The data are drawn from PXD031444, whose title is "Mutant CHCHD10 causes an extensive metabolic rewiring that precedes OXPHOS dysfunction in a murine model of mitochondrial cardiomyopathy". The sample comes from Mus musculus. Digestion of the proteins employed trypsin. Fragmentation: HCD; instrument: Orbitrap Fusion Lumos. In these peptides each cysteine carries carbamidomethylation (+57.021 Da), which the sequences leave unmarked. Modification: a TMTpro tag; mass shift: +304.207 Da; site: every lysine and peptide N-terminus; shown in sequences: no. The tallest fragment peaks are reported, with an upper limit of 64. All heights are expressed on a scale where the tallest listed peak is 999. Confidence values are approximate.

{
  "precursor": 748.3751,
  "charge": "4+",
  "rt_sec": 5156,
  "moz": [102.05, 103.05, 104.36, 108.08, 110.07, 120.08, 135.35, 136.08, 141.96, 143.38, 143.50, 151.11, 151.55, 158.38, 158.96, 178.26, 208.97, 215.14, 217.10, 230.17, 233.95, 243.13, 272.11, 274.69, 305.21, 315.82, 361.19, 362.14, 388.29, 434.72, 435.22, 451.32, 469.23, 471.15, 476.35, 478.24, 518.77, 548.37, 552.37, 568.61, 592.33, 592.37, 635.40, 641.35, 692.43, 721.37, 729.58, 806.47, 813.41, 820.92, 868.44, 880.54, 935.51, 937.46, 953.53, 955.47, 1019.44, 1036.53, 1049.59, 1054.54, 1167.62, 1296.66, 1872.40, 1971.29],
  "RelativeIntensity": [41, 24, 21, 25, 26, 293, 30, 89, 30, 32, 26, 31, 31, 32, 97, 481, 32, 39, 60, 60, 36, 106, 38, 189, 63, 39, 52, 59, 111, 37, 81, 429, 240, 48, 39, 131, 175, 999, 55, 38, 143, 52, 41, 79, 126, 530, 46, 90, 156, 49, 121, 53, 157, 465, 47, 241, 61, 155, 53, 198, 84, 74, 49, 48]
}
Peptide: ESAEFSVLEYSEMGSSFNGSPK [very strong]
Chemical formula: C119[13C]14H202N26[15N]4O45S
Theoretical neutral mass: 2989.4512 Da
Mass error: +6.7 ppm
Intensity explained: 60%
Bonds covered: 13 of 21
Protein's organism: Mus musculus
Measured neutral mass: 2989.471 Da
Peak labels: imm. E 102.05, imm. F 120.08, imm. Y 136.08, int(LE-CO) 215.14, int(LE) 243.13, y2++ 274.69, tag ion 305.21, y1+ 451.32, y2+ 548.37, b3+ 592.33, y3+ 635.40, y4+ 692.43, b4+ 721.37, y5+ 806.47, b5+ 868.44, b6-H2O+ 937.46, y6+ 953.53, b6+ 955.47, b7-H2O+ 1036.53, b7+ 1054.54, b8+ 1167.62, b9+ 1296.66